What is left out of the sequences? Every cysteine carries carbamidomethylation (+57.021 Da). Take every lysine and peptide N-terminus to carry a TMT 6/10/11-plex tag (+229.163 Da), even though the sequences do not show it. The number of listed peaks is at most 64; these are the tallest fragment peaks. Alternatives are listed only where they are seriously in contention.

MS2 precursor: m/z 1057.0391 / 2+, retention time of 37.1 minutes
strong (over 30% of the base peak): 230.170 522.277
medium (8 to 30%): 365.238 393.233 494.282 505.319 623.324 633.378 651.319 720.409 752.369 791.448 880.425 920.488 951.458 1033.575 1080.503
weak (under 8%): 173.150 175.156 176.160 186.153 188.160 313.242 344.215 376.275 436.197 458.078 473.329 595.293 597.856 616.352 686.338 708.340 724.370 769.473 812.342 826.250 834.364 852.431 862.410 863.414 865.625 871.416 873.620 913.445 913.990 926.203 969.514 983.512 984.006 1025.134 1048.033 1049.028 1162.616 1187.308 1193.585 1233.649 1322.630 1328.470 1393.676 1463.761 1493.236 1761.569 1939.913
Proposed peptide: YEETQAELEASQKE
Posterior probability: 99%
Alternative assignments: none in contention
Formula: C85[13C]8H147N19[15N]2O34; Mass error: +0.4 ppm; Matched intensity: 81%; Backbone bonds with an ion: 13 of 13; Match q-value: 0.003; From protein: Myosin-4 (Myh4, Q5SX39); Order taken from the database: none
Fragment annotation: y2 +KE at 505.32; y3 +Q at 633.38; y4 +S at 720.41; y5 +A at 791.45; y6 +E at 920.49; y7 +L at 1033.58; y8 +E at 1162.62; y9 +A at 1233.65; b1 +Y at 393.23; b2 +E at 522.28; b3 +E at 651.32; b4 +T at 752.37; b5 +Q at 880.43; b6 +A at 951.46; b7 +E at 1080.50; b8 +L at 1193.59; b9 +E at 1322.63; b10 +A at 1393.68; b13++ +SQK at 983.51; y3-NH3 at 616.35; b5-H2O at 862.41; a1 at 365.24; a2 at 494.28; a3 at 623.32; a4 at 724.37; a5 at 852.43; p-H2O++ at 1048.03; intact tag at 230.17; b13++ iso1 at 984.01

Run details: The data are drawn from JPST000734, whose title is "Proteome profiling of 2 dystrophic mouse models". The biological source of the sample is Mus musculus. Proteome profiling of tibialis anterior muscle from wild-type C57BL/6 mice and two dystrophin-deficient Duchenne muscular dystrophy models (mdx and mdx52) at three ages, with three mice per group. Each age was analysed as one TMT10 set containing all three genotypes, then fractionated by peptide isoelectric focusing. Sample conditions: strain: C57BL/6 background; material: tibialis anterior muscle; health: mixed: healthy and Duchenne muscular dystrophy models; time: 80 weeks of age; multiplexed genotypes: wild type, mdx, mdx52 (3 mice each); fraction: IEF fraction 19. Cleavage enzyme: trypsin. Precursors were fragmented using HCD; instrument: Q Exactive.